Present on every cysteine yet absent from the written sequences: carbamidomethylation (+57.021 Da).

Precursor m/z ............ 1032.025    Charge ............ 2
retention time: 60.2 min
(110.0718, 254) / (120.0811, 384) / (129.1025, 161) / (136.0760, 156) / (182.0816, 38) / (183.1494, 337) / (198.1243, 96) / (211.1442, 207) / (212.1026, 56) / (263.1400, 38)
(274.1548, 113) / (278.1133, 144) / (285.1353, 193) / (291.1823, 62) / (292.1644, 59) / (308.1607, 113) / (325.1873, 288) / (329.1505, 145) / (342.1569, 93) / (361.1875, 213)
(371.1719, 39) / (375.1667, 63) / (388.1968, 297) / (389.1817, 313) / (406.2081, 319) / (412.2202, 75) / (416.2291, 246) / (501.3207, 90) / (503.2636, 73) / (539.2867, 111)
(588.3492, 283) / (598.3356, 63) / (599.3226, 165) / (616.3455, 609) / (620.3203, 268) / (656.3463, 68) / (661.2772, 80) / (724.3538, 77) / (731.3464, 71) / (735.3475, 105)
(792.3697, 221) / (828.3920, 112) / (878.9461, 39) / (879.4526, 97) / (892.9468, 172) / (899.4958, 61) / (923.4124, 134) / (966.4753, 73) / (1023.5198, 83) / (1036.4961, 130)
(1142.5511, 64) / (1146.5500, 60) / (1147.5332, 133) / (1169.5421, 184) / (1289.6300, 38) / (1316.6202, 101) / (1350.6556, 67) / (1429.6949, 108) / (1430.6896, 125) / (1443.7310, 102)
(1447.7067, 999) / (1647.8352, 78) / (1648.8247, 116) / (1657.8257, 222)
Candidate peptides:
#1 KYNPIPSVQLMGN(+0.98)GFHFL: 0.99
Modified residues: deamidation on N13; Calculated monoisotopic mass: 2062.0346 Da; Explained intensity: 81%; Precursor neutral mass: 2062.035 Da
Assignments:
(110.0718, 254) H immonium / (120.0811, 384) F immonium / (129.1025, 161) n/a / (136.0760, 156) Y immonium / (182.0816, 38) n/a / (183.1494, 337) internal PI-CO / (198.1243, 96) n/a / (211.1442, 207) internal PI / (212.1026, 56) internal NP / (263.1400, 38) n/a
(274.1548, 113) b(2)-H2O / (278.1133, 144) internal YN / (285.1353, 193) internal FH / (291.1823, 62) n/a / (292.1644, 59) b(2) / (308.1607, 113) n/a / (325.1873, 288) internal NPI / (329.1505, 145) n/a / (342.1569, 93) internal GFH / (361.1875, 213) n/a
(371.1719, 39) n/a / (375.1667, 63) internal YNP / (388.1968, 297) b(3)-H2O / (389.1817, 313) b(3)-NH3 / (406.2081, 319) b(3) / (412.2202, 75) internal PSVQ / (416.2291, 246) y(3) / (501.3207, 90) n/a / (503.2636, 73) b(4) / (539.2867, 111) n/a
(588.3492, 283) a(5) / (598.3356, 63) b(5)-H2O / (599.3226, 165) b(5)-NH3 / (616.3455, 609) b(5) / (620.3203, 268) y(5) / (656.3463, 68) b(12)-NH3++ / (661.2772, 80) n/a / (724.3538, 77) y(13)++ / (731.3464, 71) n/a / (735.3475, 105) y(6)
(792.3697, 221) y(7) / (828.3920, 112) n/a / (878.9461, 39) n/a / (879.4526, 97) n/a / (892.9468, 172) b(16)++ / (899.4958, 61) b(8) / (923.4124, 134) y(8) / (966.4753, 73) b(17)++ / (1023.5198, 83) precursor-NH3++ / (1036.4961, 130) y(9)
(1142.5511, 64) n/a / (1146.5500, 60) n/a / (1147.5332, 133) y(10)-NH3 / (1169.5421, 184) n/a / (1289.6300, 38) n/a / (1316.6202, 101) n/a / (1350.6556, 67) y(12) / (1429.6949, 108) y(13)-H2O / (1430.6896, 125) y(13)-NH3 / (1443.7310, 102) b(13)
(1447.7067, 999) y(13) / (1647.8352, 78) b(15) / (1648.8247, 116) b(15) M+1 / (1657.8257, 222) y(15)

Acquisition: The sample was taken from Homo sapiens. Fragmented by HCD.